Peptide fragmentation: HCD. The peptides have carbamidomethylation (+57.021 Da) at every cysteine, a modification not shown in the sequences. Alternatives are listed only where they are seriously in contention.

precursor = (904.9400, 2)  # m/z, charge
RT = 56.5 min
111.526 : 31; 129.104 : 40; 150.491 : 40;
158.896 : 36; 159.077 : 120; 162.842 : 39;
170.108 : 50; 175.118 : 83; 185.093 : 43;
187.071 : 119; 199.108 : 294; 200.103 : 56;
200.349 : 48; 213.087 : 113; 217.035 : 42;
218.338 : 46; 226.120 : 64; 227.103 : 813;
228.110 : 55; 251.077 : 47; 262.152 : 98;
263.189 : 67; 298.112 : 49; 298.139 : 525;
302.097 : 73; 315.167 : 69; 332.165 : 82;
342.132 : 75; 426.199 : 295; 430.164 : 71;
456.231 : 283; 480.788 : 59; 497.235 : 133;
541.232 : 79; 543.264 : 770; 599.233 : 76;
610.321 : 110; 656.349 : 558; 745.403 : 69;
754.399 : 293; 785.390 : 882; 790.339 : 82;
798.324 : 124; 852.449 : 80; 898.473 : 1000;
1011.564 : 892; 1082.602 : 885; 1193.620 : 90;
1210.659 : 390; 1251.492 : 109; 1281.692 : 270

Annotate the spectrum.
y1 (175.118); y2 (262.152); y4 (456.231); y5 (543.264); y6 (656.349); y7 (785.390); y8 (898.473); y9 (1011.564); y10 (1082.602); y11 (1210.659); y12 (1281.692); y14^2 (754.399); b2 (187.071); b3 (302.097); b6 (599.233); b8 (798.324); y11-NH3 (1193.620); y14-H2O^2 (745.403); a2 (159.077); int(DP-CO) (185.093); int(PE-CO) (199.108); int(AQ) (200.103); int(DP) (213.087); int(PE) (227.103); int(PEA) (298.139); int(DPE) (342.132); int(PEAQ) (426.199); int(PEAQA) (497.235); int(PEAQAL) (610.321)

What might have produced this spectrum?
DADPEAQALLEISGHSR
Probability: 99%
Alternatives: n/a

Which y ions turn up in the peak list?
y1, y2, y4, y5, y6, y7, y8, y9, y10, y11, y12 and y14.

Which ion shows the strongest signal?
Peak at m/z 898.473, assigned y8: the last 8 residues (LEISGHSR), charge 1+.

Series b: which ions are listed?
b2, b3, b6 and b8.

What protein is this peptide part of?
MTOR-associated protein MEAK7 (MEAK7, Q6P9B6), residues 428 to 444.